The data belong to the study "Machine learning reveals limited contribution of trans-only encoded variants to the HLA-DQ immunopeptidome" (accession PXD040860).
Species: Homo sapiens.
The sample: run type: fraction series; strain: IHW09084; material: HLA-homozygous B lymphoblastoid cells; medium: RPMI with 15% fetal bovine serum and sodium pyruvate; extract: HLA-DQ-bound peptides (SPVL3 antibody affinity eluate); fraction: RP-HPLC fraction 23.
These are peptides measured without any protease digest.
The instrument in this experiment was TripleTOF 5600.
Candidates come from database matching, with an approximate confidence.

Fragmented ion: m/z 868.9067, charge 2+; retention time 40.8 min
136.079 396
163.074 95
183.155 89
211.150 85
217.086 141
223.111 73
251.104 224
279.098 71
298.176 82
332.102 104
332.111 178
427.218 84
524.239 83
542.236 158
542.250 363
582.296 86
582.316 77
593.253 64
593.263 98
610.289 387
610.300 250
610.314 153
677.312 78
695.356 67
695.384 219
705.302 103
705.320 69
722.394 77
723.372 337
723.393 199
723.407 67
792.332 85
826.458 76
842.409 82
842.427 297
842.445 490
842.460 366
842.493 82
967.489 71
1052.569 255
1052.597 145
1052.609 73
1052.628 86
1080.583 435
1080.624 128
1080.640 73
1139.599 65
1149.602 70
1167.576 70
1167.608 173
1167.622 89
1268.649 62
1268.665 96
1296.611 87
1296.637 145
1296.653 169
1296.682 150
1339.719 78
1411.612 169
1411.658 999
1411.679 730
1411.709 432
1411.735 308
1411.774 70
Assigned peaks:
m/z 163.074: y2 +SG
m/z 610.289: b5
m/z 723.372: b6 +I
m/z 967.489: b8 +FP
m/z 1080.583: b9 +L
m/z 1167.622: b10 +S
m/z 1296.653: b11 +E
m/z 1411.679: b12 +D
m/z 593.263: b5-NH3
m/z 427.218: b7-NH3++
m/z 1149.602: b10-H2O
m/z 582.296: a5
m/z 695.384: a6
m/z 1268.665: a11
m/z 298.176: int. PLS
m/z 705.302: int. PLSEDY
Candidates, best first:
1. [-17.0265]-QDLNRIFPLSEDYSG (very high)
Modified residues: cyclisation to pyroglutamate on the N-terminus; Calculated monoisotopic mass: 1735.8053 Da; Precursor mass error: -3.7 ppm; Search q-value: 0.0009; Species: Homo sapiens; Observed mass: 1735.799 Da; Order taken from the database: Q1-R5, F7-P8, S14-G15